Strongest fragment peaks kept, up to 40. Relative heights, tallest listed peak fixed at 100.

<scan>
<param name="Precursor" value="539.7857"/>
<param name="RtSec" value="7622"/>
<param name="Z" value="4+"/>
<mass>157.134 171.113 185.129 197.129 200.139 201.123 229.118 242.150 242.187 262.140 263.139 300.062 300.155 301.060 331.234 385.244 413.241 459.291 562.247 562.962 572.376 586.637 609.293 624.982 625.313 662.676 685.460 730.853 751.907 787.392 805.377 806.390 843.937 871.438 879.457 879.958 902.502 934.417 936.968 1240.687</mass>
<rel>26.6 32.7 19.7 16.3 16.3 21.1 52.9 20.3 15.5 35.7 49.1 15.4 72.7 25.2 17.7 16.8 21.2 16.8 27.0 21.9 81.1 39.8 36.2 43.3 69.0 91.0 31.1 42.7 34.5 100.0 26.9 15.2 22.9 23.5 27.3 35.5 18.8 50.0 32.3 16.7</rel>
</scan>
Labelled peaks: 787.39 y14++, 662.68 y18+++, 300.16 int IDA, 625.31 y17+++ isotope, 229.12 int ID, 624.98 y17+++, 730.85 y13++, 586.64 y16+++, 609.29 y11++, 262.14 y2+, 879.96 y16++ isotope, 171.11 b2+, 936.97 y17++, 879.46 y16++, 562.25 y5+, 157.13 int AI-CO, 843.94 y15++, 562.96 y15+++, 413.24 int IIDA, 201.12 int ID-CO, 185.13 int AI, 242.19 int IK
Matches:
* GIIDAIIKDDRGIVDGNEDK, high
PTMs: none; Chemical formula: C91H154N26O34; Mass error: +0.7 ppm; Explained intensity: 64%; Backbone bonds with an ion: 9 of 19; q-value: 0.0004; Source protein: Porin (aq_1862, O67714); Location: 40-59; Organism: Aquifex aeolicus; Measured neutral mass: 2155.114 Da

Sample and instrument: The sample was obtained from Aquifex aeolicus. Recorded for this sample: strain: VF5; material: cells; medium: SME mineral medium with H2/CO2 and thiosulfate; time: late exponential phase; extract: soluble fraction. For digestion, trypsin was used. MS instrument: Q Exactive | fragmentation: HCD.